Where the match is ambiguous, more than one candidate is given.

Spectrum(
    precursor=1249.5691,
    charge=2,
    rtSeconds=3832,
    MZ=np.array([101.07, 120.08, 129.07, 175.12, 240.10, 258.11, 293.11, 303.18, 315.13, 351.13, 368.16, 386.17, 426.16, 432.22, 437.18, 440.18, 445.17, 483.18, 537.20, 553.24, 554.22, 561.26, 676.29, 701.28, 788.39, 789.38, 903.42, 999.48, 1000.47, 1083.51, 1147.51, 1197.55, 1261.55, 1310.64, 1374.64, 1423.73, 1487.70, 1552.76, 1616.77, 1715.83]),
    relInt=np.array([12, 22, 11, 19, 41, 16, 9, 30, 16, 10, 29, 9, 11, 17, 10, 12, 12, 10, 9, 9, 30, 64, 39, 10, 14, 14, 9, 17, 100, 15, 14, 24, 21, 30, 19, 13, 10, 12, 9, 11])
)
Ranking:
1. EQQNAFYEILNM(ox)PNLN(deam)EEQR via the M+1 peak - 0.45
2. EQQN(deam)AFYEILNM(ox)PNLN(deam)EEQR - 0.40
Protein: Immunoglobulin G-binding protein A (spa, P38507); Residues: 161-180; Neutral mass: 2497.124 Da (M+1 peak)
Fragment ions (top candidate): {"175.12": "y1", "303.18": "y2", "432.22": "y3", "561.26": "y4", "676.29": "y5", "903.42": "y7", "1000.47": "y8", "1147.51": "y9", "1261.55": "y10", "1374.64": "y11", "1616.77": "y13", "258.11": "b2", "386.17": "b3", "1083.51": "y9-CH4SO", "1197.55": "y10-CH4SO", "1310.64": "y11-CH4SO", "1423.73": "y12-CH4SO", "1552.76": "y13-CH4SO", "1715.83": "y14-CH4SO", "240.10": "b2-H2O", "368.16": "b3-H2O", "483.18": "b4-NH3", "553.24": "b5-H2O", "554.22": "b5-NH3", "293.11": "YE internal", "101.07": "immonium Q", "120.08": "immonium F"}

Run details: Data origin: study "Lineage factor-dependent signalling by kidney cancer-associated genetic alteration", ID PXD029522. The sample was prepared from Homo sapiens. Recorded for this sample: material: cells; health: clear cell renal cell carcinoma; treatment: rabbit IgG control pull-down. Enzyme used for proteolysis: trypsin. Acquisition details: instrument Q Exactive, fragmentation HCD.